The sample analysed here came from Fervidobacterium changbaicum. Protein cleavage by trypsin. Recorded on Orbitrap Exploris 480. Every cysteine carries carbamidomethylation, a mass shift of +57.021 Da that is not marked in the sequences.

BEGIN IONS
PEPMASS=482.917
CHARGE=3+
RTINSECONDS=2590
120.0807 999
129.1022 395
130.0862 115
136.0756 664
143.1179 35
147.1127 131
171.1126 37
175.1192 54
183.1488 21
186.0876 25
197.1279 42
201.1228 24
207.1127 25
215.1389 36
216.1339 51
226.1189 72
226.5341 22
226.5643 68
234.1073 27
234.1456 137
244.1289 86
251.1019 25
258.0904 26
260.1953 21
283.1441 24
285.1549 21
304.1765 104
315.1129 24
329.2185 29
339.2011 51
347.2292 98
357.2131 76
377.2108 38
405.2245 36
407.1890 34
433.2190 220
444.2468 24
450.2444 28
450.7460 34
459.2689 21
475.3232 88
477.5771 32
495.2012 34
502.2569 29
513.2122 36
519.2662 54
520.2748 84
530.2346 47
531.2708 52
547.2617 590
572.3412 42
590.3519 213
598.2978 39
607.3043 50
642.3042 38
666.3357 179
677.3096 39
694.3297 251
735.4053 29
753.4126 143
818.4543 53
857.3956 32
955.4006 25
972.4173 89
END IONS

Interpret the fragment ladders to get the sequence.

Neutral precursor mass: 1445.729 Da, from m/z 482.917 at charge 3+.

Start at 19.018 (water plus a proton) and follow the y series from the C-terminus:
y1 147.1127: +128.0949 = K
y2 234.1456: +87.0329 = S
y3 347.2292: +113.0836 = L/I
y4 475.3232: +128.0940 = K
y5 590.3519: +115.0287 = D
y6 753.4126: +163.0607 = Y
Beyond the last y ion, up to the whole peptide (MH+): 693.32 = residues left unassigned

Reading from the N-terminal end, the b series starts at a proton (1.007):
b2 304.1765: +303.1692 = a gap that may be F + R (this step gives no order)
b3 433.2190: +129.0425 = E
b4 547.2617: +114.0427 = N
b5 694.3297: +147.0680 = F
b6 857.3956: +163.0659 = Y
b7 972.4173: +115.0217 = D

Sequence with mass gaps: <303.1692>ENFYDKLSK. L = Leu or Ile.

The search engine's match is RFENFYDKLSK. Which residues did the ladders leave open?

The gap of 303.1692 is RF, calculated 303.170.
Its calculated mass is 1445.730 Da, and the precursor gives 1445.729.

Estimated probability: 99%
What each peak is:
120.0807 imm(F)
136.0756 imm(Y)
547.2617 b4
129.1022 y1-H2O
694.3297 b5
433.2190 b3
590.3519 y5
666.3357 a5
753.4126 y6
234.1456 y2
147.1127 y1
130.0862 y1-NH3
304.1765 b2
347.2292 y3
972.4173 b7
475.3232 y4
244.1289 int DK
520.2748 int YDKL
357.2131 int DKL
519.2662 a4
216.1339 y2-H2O
607.3043 b9++
530.2346 b4-NH3
572.3412 y5-H2O
677.3096 b5-NH3
598.2978 b9-H2O++
642.3042 b10-NH3++
377.2108 y6++
405.2245 a3
450.7460 y7++
407.1890 int YDK
857.3956 b6
735.4053 y6-H2O
329.2185 y3-H2O
955.4006 b7-NH3
444.2468 int DKLS
201.1228 int LS